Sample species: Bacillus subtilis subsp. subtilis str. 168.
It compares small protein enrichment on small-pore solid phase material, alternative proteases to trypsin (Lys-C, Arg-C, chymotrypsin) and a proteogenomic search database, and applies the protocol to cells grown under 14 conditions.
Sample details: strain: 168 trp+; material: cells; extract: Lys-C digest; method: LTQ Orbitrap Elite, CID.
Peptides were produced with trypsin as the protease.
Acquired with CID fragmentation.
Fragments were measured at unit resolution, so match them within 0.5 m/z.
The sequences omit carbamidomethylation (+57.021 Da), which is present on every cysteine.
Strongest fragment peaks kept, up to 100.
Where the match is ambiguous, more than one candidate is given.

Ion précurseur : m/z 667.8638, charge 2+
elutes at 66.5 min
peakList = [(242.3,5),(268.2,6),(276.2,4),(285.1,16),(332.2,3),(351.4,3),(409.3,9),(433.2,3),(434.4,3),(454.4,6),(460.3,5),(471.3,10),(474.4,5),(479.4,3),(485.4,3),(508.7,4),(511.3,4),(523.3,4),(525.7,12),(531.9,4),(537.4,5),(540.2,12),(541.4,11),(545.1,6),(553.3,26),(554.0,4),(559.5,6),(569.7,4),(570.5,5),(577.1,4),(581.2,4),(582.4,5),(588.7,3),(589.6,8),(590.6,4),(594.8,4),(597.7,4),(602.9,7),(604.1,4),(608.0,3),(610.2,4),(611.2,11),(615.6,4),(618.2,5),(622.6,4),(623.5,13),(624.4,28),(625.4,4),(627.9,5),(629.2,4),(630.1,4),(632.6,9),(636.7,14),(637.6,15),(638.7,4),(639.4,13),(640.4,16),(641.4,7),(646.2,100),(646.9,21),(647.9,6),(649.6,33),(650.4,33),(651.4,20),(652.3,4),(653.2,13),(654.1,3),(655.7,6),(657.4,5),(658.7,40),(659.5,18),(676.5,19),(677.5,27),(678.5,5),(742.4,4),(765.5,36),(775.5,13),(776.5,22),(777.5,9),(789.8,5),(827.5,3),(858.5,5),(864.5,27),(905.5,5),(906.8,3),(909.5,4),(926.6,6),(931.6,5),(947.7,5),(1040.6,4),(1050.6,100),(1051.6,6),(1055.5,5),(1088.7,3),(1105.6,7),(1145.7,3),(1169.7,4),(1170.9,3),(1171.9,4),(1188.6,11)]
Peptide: LK[+43.0058]WVNNQYVK [55%]; else [+43.0058]-LKWVNNQYVK [30%]; else other [15%]
The site of the modification is ambiguous.
Measured neutral mass: 1333.713 Da
Peak assignments, assuming the first: 1050.6 y8 | 658.7 prec-H2O²⁺ | 765.5 y6 | 864.5 y7 | 553.3 b4-NH3 | 651.4 y5 | 285.1 b2 | 1188.6 b9 | 471.3 b3 | 409.3 y3 | 454.4 b3-NH3 | 268.2 b2-NH3 | 1051.6 y8 M+1 | 926.6 b7 | 537.4 y4 | 570.5 b4 | 652.3 y5 M+1 | 909.5 b7-NH3